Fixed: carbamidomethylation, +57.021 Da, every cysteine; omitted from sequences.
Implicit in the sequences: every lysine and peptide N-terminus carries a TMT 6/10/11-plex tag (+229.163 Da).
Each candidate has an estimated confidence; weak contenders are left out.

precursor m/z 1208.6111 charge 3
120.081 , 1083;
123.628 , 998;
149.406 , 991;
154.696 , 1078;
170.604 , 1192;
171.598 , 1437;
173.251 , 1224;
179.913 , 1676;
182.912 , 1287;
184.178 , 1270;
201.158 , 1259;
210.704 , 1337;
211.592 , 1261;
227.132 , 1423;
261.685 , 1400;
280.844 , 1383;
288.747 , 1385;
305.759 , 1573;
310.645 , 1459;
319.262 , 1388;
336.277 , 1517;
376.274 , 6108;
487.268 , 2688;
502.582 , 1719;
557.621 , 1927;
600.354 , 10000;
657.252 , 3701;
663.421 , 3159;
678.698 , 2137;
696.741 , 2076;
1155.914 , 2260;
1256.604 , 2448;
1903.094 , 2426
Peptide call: EQLPPMSEDFLLDALSEDFSGPQNASSLK
Match probability: 0.60
Observed mass: 3622.811 Da
Assignments: 120.081 is Imm-F, 376.274 is y1, 487.268 is b2, 600.354 is b3, 657.252 is int PPMSED, 663.421 is y4, 1256.604 is b9

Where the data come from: The specimen is from Homo sapiens. Sample conditions: strain: hiPSC-derived retinal pigment epithelium (from IMR-90 fibroblast iPSCs); material: cells. Peptides were produced with trypsin as the protease. Recorded on Q Exactive. The peak lists were processed by MaxQuant, which moves fragments of known charge to their 1+ m/z.